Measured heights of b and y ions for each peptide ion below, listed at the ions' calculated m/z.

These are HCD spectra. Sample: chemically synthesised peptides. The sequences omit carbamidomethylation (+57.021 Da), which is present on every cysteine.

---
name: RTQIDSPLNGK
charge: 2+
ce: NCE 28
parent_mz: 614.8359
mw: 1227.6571
peakList:
  - mz: 147.113
    intensity: 3
    ann: "y1"
  - mz: 204.134
    intensity: 10
    ann: "y2"
  - mz: 318.177
    intensity: 8
    ann: "y3"
  - mz: 351.182
    intensity: 1
    ann: "b6(2+)"
  - mz: 386.215
    intensity: 1
    ann: "b3"
  - mz: 499.299
    intensity: 2
    ann: "b4"
  - mz: 528.314
    intensity: 4
    ann: "y5"
  - mz: 541.783
    intensity: 2
    ann: "b10(2+)"
  - mz: 614.326
    intensity: 22
    ann: "b5"
  - mz: 615.346
    intensity: 100
    ann: "y6"
  - mz: 701.358
    intensity: 13
    ann: "b6"
  - mz: 911.495
    intensity: 16
    ann: "b8"
  - mz: 1025.537
    intensity: 11
    ann: "b9"
  - mz: 1082.559
    intensity: 5
    ann: "b10"

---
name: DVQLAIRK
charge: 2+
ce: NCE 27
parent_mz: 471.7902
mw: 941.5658
peakList:
  - mz: 147.113
    intensity: 10
    ann: "y1"
  - mz: 215.103
    intensity: 73
    ann: "b2"
  - mz: 244.171
    intensity: 1
    ann: "y4(2+)"
  - mz: 303.214
    intensity: 16
    ann: "y2"
  - mz: 343.161
    intensity: 79
    ann: "b3"
  - mz: 364.742
    intensity: 99
    ann: "y6(2+)"
  - mz: 398.737
    intensity: 3
    ann: "b7(2+)"
  - mz: 414.277
    intensity: 41
    ann: "y7(2+)"
  - mz: 416.298
    intensity: 30
    ann: "y3"
  - mz: 456.245
    intensity: 16
    ann: "b4"
  - mz: 487.335
    intensity: 100
    ann: "y4"
  - mz: 527.282
    intensity: 8
    ann: "b5"
  - mz: 600.419
    intensity: 96
    ann: "y5"
  - mz: 728.478
    intensity: 76
    ann: "y6"
  - mz: 796.468
    intensity: 5
    ann: "b7"

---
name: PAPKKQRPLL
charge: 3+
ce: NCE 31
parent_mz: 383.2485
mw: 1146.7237
peakList:
  - mz: 132.102
    intensity: 10
    ann: "y1"
  - mz: 169.097
    intensity: 29
    ann: "b2"
  - mz: 342.239
    intensity: 10
    ann: "y3"
  - mz: 377.750
    intensity: 14
    ann: "y6(2+)"
  - mz: 441.798
    intensity: 24
    ann: "y7(2+)"
  - mz: 490.324
    intensity: 79
    ann: "y8(2+)"
  - mz: 498.340
    intensity: 14
    ann: "y4"
  - mz: 525.843
    intensity: 34
    ann: "y9(2+)"
  - mz: 626.398
    intensity: 63
    ann: "y5"
  - mz: 754.493
    intensity: 100
    ann: "y6"
  - mz: 882.588
    intensity: 38
    ann: "y7"

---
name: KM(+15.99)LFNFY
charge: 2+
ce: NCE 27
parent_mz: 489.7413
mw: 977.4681
peakList:
  - mz: 182.081
    intensity: 100
    ann: "y1"
  - mz: 276.138
    intensity: 7
    ann: "b2"
  - mz: 325.670
    intensity: 6
    ann: "b5(2+)"
  - mz: 329.150
    intensity: 27
    ann: "y2"
  - mz: 389.222
    intensity: 24
    ann: "b3"
  - mz: 536.290
    intensity: 25
    ann: "b4"
  - mz: 650.333
    intensity: 85
    ann: "b5"
  - mz: 797.401
    intensity: 50
    ann: "b6"

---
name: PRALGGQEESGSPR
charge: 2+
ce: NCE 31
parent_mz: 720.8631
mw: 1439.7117
peakList:
  - mz: 254.161
    intensity: 50
    ann: "b2"
  - mz: 503.257
    intensity: 75
    ann: "y5"
  - mz: 632.300
    intensity: 25
    ann: "y6"
  - mz: 809.426
    intensity: 25
    ann: "b8"
  - mz: 938.469
    intensity: 75
    ann: "b9"
  - mz: 1003.444
    intensity: 50
    ann: "y10"
  - mz: 1116.528
    intensity: 25
    ann: "y11"
  - mz: 1169.555
    intensity: 50
    ann: "b12"
  - mz: 1187.565
    intensity: 100
    ann: "y12"

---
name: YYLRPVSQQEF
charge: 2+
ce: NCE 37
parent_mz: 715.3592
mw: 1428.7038
peakList:
  - mz: 166.086
    intensity: 100
    ann: "y1"
  - mz: 295.129
    intensity: 3
    ann: "y2"
  - mz: 327.134
    intensity: 66
    ann: "b2"
  - mz: 347.190
    intensity: 4
    ann: "b5(2+)"
  - mz: 504.269
    intensity: 4
    ann: "b8(2+)"
  - mz: 596.319
    intensity: 79
    ann: "b4"
  - mz: 693.372
    intensity: 8
    ann: "b5"
  - mz: 792.440
    intensity: 44
    ann: "b6"
  - mz: 879.472
    intensity: 46
    ann: "b7"
  - mz: 990.500
    intensity: 20
    ann: "y8"
  - mz: 1007.531
    intensity: 66
    ann: "b8"
  - mz: 1103.584
    intensity: 29
    ann: "y9"
  - mz: 1135.589
    intensity: 27
    ann: "b9"
  - mz: 1264.632
    intensity: 6
    ann: "b10"
  - mz: 1266.648
    intensity: 9
    ann: "y10"

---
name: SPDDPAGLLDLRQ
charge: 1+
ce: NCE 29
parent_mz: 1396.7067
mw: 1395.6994
peakList:
  - mz: 416.262
    intensity: 34
    ann: "y3"
  - mz: 814.478
    intensity: 1
    ann: "y7"
  - mz: 982.568
    intensity: 100
    ann: "y9"
  - mz: 1097.595
    intensity: 17
    ann: "y10"
  - mz: 1212.622
    intensity: 9
    ann: "y11"
  - mz: 1250.638
    intensity: 2
    ann: "b12"